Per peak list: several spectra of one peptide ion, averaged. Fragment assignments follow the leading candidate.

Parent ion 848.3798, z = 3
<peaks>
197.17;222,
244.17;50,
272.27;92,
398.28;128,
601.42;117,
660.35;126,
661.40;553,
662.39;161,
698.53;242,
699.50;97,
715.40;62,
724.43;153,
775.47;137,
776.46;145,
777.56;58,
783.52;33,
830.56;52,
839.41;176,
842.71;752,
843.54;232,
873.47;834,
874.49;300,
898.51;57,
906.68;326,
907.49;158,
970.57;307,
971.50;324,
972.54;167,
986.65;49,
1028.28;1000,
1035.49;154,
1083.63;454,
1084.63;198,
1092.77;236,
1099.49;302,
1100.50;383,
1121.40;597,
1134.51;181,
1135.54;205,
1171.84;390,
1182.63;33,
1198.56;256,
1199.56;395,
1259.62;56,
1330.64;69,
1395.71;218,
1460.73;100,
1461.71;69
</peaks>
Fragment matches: 272.27 [y2], 661.40 [y6], 662.39 [y6 13C], 715.40 [b8-NH3], 776.46 [y7], 777.56 [y7 13C], 873.47 [y8], 874.49 [y8 13C], 906.68 [y16^2], 970.57 [b19^2], 986.65 [y9], 1028.28 [y19^2], 1083.63 [y10], 1084.63 [y10 13C], 1092.77 [y20^2], 1121.40 [y21^2], 1171.84 [y22^2], 1182.63 [b12-H2O], 1460.73 [b14], 1461.71 [b14 13C]
Interpretation: SNTGEGGEQPSRMEPLPDGSMNPR
Estimated confidence: 99%
Calculated monoisotopic mass: 2542.1176 Da; Share of listed intensity explained: 52%; Order not shown by the fragments: S1-N2, G6-E8, Q9-E14, S20-N22, P23-R24

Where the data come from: The sample was sourced from Zea mays. MS/MS fragmentation: HCD. Fragment masses are of low resolution, good to about 0.5 m/z.